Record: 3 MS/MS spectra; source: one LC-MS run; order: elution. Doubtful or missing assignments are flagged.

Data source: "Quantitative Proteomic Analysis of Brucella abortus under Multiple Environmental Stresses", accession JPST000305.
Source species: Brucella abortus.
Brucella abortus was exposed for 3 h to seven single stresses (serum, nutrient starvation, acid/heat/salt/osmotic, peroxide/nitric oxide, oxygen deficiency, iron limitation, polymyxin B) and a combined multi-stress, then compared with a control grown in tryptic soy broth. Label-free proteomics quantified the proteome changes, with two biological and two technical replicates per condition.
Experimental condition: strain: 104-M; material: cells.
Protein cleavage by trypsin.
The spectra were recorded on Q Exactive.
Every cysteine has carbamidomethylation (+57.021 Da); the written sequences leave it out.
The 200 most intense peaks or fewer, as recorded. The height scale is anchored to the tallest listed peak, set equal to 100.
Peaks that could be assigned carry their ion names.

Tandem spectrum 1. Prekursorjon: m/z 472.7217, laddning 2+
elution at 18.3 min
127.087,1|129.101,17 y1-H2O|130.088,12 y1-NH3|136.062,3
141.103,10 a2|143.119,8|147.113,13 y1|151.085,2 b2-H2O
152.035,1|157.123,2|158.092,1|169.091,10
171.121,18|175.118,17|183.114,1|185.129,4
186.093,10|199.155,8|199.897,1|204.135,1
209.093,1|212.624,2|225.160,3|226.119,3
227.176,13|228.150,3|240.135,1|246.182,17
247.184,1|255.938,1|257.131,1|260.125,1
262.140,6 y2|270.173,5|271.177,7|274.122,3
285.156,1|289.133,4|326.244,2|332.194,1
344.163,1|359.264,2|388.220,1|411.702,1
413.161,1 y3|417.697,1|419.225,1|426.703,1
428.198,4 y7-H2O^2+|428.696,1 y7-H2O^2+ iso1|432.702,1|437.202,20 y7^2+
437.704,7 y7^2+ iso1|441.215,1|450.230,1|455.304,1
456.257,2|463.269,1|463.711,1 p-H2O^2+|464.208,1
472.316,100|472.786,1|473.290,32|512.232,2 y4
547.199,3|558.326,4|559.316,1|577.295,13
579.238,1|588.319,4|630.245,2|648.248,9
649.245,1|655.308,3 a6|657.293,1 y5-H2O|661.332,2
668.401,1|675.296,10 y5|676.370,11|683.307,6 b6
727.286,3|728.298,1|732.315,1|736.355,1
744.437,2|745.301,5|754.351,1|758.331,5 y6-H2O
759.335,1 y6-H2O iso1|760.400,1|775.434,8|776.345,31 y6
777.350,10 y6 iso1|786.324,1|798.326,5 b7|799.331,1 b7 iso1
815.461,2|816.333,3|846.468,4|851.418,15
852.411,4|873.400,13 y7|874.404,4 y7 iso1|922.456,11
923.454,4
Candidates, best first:
* APTYVEDK, carrying a sodium ion in place of a proton (+21.982 Da) at an undetermined site, probability 0.90
Protein match: Large ribosomal subunit protein bL32 (rpmF, Q57BA8) | Residues: 24-31 | Species: Brucella abortus

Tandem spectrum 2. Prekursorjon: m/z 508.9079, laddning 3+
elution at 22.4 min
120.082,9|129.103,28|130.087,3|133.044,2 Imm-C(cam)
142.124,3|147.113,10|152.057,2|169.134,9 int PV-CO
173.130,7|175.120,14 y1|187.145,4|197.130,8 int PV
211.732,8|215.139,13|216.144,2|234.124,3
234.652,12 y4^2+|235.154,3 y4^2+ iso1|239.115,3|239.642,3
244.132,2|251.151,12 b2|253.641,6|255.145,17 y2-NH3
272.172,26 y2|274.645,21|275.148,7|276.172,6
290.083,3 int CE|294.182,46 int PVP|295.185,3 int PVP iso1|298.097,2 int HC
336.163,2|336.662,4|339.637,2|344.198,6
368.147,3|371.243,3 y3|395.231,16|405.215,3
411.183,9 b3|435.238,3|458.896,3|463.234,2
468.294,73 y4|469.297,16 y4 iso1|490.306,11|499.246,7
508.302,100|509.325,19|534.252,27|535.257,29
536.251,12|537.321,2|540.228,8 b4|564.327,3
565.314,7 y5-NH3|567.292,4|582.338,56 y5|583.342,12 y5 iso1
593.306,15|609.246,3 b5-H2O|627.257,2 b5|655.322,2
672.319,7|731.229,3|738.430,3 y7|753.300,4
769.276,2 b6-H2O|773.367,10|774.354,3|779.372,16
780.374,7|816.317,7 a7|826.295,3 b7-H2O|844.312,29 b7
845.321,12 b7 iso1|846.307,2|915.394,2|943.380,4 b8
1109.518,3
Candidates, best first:
* IHCESCGVNPVPR, probability 0.99
Protein match: Leucine--tRNA ligase (leuS, Q57B80) | Residues: 449-461 | Species: Brucella abortus | Peptide ends: one end was not made by the enzyme

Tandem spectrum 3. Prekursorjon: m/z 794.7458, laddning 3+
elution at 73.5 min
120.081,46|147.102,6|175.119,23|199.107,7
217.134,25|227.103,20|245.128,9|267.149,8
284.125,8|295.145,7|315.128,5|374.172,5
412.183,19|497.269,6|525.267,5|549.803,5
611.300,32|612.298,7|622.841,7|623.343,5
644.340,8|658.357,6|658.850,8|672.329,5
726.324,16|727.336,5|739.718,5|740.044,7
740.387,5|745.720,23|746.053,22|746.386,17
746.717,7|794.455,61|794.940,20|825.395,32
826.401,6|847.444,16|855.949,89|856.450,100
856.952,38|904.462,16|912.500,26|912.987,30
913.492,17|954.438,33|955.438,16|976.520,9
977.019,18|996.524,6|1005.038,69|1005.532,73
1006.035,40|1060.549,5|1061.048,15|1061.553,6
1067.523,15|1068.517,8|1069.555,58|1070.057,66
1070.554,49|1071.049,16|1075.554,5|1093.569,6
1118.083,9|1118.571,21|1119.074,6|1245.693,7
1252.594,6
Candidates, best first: unknown